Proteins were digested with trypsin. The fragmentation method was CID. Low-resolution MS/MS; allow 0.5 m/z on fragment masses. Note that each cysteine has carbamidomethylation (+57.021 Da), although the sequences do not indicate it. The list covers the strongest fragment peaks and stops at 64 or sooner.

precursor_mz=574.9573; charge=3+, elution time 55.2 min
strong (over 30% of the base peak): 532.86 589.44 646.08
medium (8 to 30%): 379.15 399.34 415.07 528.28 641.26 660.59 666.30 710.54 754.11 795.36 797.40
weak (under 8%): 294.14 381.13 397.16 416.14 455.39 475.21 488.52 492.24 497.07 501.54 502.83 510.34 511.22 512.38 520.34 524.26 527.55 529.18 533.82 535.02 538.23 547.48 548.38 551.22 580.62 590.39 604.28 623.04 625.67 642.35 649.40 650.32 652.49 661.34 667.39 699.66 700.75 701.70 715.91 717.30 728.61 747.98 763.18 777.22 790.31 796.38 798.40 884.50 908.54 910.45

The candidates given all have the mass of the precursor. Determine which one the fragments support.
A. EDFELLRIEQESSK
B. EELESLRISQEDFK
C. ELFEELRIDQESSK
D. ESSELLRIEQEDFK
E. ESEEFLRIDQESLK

The answer is ESSELLRIEQEDFK, option D.

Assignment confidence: 99%
Annotation: y2 (294.14), y4 (538.23), y5 (666.30), y6 (795.36), y8²⁺ (532.86), y9²⁺ (589.44), y10²⁺ (646.08), y11²⁺ (710.54), y12²⁺ (754.11), b4-H2O (415.07), b5-H2O (528.28), b6-H2O (641.26), b7-H2O²⁺ (399.34), y13²⁺ or b7-H2O (797.40), b4-H2O iso1 (416.14), b5-H2O iso1 (529.18), b6-H2O iso1 (642.35), y5 iso1 (667.39), y6 iso1 (796.38)